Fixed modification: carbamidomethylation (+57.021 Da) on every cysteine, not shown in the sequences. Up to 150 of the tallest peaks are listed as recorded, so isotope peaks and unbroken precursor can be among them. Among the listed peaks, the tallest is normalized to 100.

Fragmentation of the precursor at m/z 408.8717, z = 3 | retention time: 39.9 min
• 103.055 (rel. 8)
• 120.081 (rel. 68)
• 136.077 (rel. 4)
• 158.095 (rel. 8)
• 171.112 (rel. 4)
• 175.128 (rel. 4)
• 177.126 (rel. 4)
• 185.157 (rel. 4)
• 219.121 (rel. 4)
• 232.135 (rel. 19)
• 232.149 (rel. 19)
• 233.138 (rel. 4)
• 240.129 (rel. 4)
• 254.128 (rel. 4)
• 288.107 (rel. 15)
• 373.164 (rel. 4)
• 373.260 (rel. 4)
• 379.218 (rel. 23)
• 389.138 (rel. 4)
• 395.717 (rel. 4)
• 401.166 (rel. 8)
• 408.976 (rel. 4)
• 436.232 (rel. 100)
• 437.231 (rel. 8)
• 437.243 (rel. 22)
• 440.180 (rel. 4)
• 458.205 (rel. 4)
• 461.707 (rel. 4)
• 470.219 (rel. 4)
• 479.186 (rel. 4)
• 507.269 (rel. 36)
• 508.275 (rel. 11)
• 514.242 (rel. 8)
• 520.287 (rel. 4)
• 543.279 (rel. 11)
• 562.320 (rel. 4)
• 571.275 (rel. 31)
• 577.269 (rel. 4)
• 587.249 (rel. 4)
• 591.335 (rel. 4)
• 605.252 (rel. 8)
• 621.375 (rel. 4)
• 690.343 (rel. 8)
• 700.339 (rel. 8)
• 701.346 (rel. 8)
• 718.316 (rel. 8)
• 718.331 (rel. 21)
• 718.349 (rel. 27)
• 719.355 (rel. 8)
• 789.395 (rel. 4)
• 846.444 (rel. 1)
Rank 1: LPTSDGFAGFGR, very strong, 99%
Chemical formula: C55H81N15O17
Calculated mass: 1223.5935 Da
Precursor mass error: -0.2 ppm
Share of listed intensity explained: 71%
Residues the ladder does not order: L1-D5, G11-R12
Annotated peaks: 120.081 immonium F, 158.095 y1-NH3, 232.135 y2, 233.138 y2 13C, 254.128 y5²⁺, 379.218 y3, 401.166 internal-PTSD, 436.232 y4, 437.231 y4 13C, 437.243 y4 13C, 507.269 y5, 508.275 y5 13C, 514.242 b5, 543.279 a6, 571.275 b6, 605.252 internal-PTSDGF, 690.343 a7, 700.339 b7-H2O, 718.349 b7, 719.355 b7 13C, 789.395 b8

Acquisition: The sample comes from Vitis vinifera. The sample: material: leaf apoplastic fluid; extract: apoplastic proteins, methanol/ammonium acetate precipitated, in-gel trypsin digest. The digesting enzyme was trypsin. Run on TripleTOF 6600.